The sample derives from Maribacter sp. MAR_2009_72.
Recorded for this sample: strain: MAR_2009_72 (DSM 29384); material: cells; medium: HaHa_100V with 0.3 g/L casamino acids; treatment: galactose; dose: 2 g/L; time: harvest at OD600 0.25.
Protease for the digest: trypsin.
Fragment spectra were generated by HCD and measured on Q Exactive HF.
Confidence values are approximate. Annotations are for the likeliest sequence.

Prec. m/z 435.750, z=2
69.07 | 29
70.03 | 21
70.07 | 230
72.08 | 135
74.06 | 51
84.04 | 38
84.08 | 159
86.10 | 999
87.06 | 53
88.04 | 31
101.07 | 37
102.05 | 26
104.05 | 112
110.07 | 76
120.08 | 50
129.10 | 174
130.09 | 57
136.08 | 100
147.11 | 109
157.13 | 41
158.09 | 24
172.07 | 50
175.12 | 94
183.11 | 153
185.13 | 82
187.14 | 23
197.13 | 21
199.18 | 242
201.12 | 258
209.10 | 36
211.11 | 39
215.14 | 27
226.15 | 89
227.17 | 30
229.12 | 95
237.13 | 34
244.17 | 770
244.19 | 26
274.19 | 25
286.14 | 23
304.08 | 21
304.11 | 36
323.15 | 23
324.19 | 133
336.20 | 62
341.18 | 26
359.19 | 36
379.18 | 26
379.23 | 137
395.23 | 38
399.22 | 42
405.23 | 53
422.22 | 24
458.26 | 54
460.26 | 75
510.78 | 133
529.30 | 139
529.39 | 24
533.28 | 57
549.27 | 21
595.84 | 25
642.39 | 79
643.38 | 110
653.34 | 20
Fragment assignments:
70.07  immonium P
72.08  immonium V
84.04  immonium E-H2O
84.08  immonium K-NH3
86.10  immonium L/I
88.04  immonium D
102.05  a1
129.10  y1-H2O
130.09  y1-NH3
147.11  y1
157.13  int. LA-CO
185.13  int. LA
201.12  a2
211.11  b2-H2O
226.15  y2-H2O
229.12  b2
244.17  y2
286.14  int. AVD
324.19  b3-H2O
341.18  y3-H2O
359.19  y3
395.23  b4-H2O
399.22  int. LAVD
458.26  y4
529.30  y5
642.39  y6
Potential peptides:
- EVLAVDPK | 0.99
Modified residues: none
Monoisotopic mass: 869.4858 Da
Explained intensity: 64%
Cleavages seen: 6 of 7
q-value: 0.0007
Source protein: GDP-mannose 4,6-dehydratase (gmd, A0A1H4MB17)
Location: 301-308
Neutral mass: 869.485 Da
Stretches of unproven order: E1-V2